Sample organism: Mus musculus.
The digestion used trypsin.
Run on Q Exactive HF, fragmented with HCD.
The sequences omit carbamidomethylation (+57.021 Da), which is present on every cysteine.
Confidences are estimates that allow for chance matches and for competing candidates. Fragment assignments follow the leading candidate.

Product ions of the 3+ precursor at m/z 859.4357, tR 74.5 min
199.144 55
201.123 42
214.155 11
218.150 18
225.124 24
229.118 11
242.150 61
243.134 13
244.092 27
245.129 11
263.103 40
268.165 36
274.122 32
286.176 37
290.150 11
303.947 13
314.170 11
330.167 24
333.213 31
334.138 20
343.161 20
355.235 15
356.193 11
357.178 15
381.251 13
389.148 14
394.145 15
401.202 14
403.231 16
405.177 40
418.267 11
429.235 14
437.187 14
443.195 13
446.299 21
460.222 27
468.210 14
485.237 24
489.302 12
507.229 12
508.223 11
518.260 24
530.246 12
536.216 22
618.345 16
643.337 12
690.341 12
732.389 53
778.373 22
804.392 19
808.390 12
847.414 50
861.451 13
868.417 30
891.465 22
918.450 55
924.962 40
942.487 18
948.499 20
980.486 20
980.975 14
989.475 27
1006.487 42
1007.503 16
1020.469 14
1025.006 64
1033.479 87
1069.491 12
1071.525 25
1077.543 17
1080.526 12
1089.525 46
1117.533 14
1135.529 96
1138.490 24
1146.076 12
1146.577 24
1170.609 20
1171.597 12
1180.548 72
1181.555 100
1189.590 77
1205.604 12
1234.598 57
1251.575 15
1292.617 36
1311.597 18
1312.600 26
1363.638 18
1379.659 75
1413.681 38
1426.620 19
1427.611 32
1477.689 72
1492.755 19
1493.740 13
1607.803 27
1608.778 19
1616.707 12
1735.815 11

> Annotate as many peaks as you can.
{"218.15": "y2", "418.27": "y4", "489.30": "y5", "618.35": "y6", "948.50": "y9", "1077.54": "y10", "1205.60": "y11", "1292.62": "y12", "1379.66": "y13", "690.34": "y13 2+", "1492.76": "y14", "1607.80": "y15", "804.39": "y15 2+", "1735.82": "y16", "868.42": "y16 2+", "924.96": "y17 2+", "989.48": "y18 2+", "1025.01": "y19 2+", "1089.53": "y20 2+", "1146.08": "y21 2+", "1189.59": "y22 2+", "199.14": "b2", "286.18": "b3", "201.12": "y2-NH3", "980.49": "y18-H2O 2+", "980.98": "y18-NH3 2+", "1080.53": "y20-H2O 2+", "268.17": "b3-H2O", "381.25": "b4-H2O", "1071.53": "b20-NH3 2+", "314.17": "internal LEA", "330.17": "internal SLE", "357.18": "internal LQD", "401.20": "internal SLEA", "429.24": "internal VSLE", "1146.58": "y21 2+ M+1"}

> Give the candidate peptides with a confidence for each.
VVSLEAELQDISSQESKDEASLAK
Confidence: 99%
Likely also present: AAFDMFDADGGGDISVK/2 at m/z 858.38, with b3 290.15, y3 333.21, b4 405.18, y4 446.30, b5 536.22, y8 732.39, y9 847.41, y10 918.45, y11 1033.48, y12 1180.55, y13 1311.60, y14 1426.62